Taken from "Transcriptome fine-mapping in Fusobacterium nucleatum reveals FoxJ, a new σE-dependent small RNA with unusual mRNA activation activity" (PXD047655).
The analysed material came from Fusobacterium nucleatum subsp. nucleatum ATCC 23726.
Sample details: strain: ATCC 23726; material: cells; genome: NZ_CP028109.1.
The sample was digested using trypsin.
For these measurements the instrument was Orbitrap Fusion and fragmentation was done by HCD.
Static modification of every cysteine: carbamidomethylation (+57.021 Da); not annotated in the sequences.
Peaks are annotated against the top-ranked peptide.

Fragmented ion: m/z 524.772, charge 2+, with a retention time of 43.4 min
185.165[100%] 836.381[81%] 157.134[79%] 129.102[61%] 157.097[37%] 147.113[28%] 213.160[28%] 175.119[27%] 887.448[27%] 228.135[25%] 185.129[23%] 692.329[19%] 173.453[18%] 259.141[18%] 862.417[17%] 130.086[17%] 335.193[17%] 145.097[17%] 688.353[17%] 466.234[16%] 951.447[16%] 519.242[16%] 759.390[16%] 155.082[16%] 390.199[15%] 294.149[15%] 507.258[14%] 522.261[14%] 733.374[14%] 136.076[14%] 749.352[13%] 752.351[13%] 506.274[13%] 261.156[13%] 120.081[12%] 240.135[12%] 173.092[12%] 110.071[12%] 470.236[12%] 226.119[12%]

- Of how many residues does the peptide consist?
  Residue count: 10.

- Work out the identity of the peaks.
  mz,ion
147.113,y1 +K
335.193,y3 +ST
466.234,y4 +M
692.329,y6 +PE
749.352,y7 +G
836.381,y8 +S
213.160,b2 +IV
129.102,y1-H2O
130.086,y1-NH3
185.165,a2

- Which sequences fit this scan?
  IVSGPEMSTK (0.99)
Probably mixed in: VGAATEVEM(ox)K (2+, m/z 525.76): b2 157.097, b3 228.135, y2 294.149, y4 522.261, y6 752.351, y9 951.447